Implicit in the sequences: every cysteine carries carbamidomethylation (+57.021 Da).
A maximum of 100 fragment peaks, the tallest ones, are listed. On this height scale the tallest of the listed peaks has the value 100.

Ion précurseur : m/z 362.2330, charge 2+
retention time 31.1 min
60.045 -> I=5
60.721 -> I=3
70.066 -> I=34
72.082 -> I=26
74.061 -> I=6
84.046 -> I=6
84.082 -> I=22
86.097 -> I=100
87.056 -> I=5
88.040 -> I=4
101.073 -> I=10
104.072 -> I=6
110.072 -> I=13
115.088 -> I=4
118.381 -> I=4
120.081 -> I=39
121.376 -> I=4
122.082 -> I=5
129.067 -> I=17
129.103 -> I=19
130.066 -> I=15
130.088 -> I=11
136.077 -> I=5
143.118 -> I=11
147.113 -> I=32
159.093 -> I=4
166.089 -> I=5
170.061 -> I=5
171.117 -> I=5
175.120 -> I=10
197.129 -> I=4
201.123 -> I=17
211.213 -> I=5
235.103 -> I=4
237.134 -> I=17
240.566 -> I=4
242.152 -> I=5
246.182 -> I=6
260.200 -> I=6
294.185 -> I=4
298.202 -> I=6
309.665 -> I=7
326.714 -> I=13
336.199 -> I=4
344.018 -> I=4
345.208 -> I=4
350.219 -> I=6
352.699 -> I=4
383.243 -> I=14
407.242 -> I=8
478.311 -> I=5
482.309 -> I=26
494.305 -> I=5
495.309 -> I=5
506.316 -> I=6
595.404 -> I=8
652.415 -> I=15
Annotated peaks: 147.113: y1 | 246.182: y2 | 383.243: y3 | 482.309: y4 | 595.404: y5 | 298.202: y5++ | 652.415: y6 | 326.714: y6++ | 129.067: b2 | 242.152: b3 | 129.103: y1-H2O | 130.088: y1-NH3 | 101.073: a2 | 237.134: internal VH | 350.219: internal LVH | 407.242: internal GLVH | 72.082: V immonium | 84.082: K-NH3 immonium | 86.097: L/I immonium | 110.072: H immonium
Best match: AGLVHVK
Posterior probability: 99%
Also possible: n/a
Mods: none | From protein: Lambda-crystallin homolog (CRYL1, Q9Y2S2) | Precursor neutral mass: 722.451 Da

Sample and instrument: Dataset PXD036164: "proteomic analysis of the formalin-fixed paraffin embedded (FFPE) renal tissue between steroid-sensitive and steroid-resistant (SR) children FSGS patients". Source species: Homo sapiens. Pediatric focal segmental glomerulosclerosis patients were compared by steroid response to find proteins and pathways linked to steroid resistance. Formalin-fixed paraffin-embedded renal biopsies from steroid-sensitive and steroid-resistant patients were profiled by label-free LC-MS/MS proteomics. enzyme=trypsin. Recorded with HCD fragmentation (instrument: Q Exactive HF).